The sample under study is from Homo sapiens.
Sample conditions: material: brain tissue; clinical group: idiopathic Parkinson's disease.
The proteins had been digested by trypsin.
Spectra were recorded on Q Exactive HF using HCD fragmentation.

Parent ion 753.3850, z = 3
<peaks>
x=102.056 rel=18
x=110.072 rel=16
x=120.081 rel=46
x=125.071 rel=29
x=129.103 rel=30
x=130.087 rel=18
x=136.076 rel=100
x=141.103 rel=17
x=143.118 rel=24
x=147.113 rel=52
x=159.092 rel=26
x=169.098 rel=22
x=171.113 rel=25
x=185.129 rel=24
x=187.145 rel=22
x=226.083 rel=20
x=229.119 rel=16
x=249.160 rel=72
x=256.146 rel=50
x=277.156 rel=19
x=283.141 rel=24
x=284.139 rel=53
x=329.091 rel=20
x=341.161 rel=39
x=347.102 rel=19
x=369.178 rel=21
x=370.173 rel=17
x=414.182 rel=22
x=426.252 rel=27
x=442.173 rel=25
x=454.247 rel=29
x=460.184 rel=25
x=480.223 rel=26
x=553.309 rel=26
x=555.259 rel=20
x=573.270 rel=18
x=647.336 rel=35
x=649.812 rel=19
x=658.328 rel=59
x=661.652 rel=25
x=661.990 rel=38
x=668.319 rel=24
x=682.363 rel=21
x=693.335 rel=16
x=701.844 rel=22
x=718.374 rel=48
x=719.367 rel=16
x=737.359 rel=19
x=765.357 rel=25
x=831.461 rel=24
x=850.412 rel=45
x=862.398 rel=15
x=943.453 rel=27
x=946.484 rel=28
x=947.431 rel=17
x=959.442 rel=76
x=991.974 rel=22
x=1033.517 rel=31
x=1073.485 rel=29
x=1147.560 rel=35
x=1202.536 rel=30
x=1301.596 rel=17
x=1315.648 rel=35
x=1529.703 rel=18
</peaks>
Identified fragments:
mz,ion
658.328,y13++
147.113,y1
718.374,y7
1147.560,y11
647.336,y6
1315.648,y13
1033.517,y10
129.103,y1-H2O
946.484,y9
460.184,b4
442.173,b4-H2O
283.141,internal PAN
831.461,y8
701.844,y14++
555.259,b5-H2O
226.083,b2-H2O
329.091,b3-H2O
347.102,b3
649.812,y13-NH3++
130.087,y1-NH3
102.056,a1
573.270,b5
370.173,internal SPAN
693.335,y14-NH3++
Rank 1: ENCLILAVSPANSDLANSDALK, high, 99%
Modifications: none
Mass error: +3.2 ppm
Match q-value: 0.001
Taxon: Homo sapiens
Measured neutral mass: 2257.133 Da
Residues whose order the peaks leave open: E1-C3, L6-V8, P10-A11, N17-L21